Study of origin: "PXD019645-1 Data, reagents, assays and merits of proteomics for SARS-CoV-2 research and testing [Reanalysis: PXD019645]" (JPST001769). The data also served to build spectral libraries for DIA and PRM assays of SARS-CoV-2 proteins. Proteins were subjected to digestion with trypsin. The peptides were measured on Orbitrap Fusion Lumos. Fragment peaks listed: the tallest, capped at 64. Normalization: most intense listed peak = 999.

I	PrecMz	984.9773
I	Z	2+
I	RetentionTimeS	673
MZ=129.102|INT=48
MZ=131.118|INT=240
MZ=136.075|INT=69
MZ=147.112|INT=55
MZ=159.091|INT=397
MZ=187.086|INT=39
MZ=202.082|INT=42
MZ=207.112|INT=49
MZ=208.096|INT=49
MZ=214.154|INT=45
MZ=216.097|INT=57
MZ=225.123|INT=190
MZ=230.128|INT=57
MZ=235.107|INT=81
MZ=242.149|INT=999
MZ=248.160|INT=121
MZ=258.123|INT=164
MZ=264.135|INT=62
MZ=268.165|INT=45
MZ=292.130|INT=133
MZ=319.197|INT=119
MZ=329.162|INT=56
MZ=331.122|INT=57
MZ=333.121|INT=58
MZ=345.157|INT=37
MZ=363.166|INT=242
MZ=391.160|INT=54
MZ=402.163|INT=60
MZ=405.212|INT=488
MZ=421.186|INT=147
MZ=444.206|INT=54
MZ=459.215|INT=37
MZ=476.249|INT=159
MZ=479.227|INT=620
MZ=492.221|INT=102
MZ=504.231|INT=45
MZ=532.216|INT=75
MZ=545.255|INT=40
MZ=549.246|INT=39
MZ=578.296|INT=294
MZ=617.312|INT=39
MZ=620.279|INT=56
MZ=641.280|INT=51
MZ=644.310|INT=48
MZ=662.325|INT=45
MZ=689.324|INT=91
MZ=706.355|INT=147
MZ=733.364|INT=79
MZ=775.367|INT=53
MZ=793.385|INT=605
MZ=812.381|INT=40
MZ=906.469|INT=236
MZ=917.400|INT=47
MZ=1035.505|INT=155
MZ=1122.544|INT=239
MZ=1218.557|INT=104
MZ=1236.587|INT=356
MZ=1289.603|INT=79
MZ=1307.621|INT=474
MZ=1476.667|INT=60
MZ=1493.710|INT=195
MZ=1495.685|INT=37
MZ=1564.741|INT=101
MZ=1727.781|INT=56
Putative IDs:
1) IQYAWANSEISQVC[Carbamidomethyl]ATK (0.99)
Chemical formula: C86H133N23O28S
Intensity explained: 87%
Cleavages seen: 15 of 16
Order not shown by the fragments: I1-Q2
Interpreted peaks:
129.10,y1-H2O
136.08,immonium Y
147.11,y1
159.09,immonium W
202.08,int. NS
207.11,int. YA-CO
214.15,a2
216.10,int. SQ
225.12,b2-NH3
230.13,int. AW-CO
235.11,int. YA
242.15,b2
248.16,y2
258.12,int. AW
264.14,int. QY-CO
292.13,int. QY
319.20,y3
329.16,int. AWA
331.12,int. NSE
333.12,int. C[Carbamidomethyl]AT
363.17,int. QYA
402.16,int. ANSE
405.21,b3
421.19,int. YAW
444.21,int. NSEI
476.25,b4
479.23,y4
492.22,int. YAWA
549.25,int. QYAW
578.30,y5
662.33,b5
689.32,y6-NH3
706.36,y6
733.36,b6
793.39,y7
906.47,y8
1035.51,y9
1122.54,y10
1236.59,y11
1289.60,y12-H2O
1307.62,y12
1476.67,y13-NH3
1493.71,y13
1564.74,y14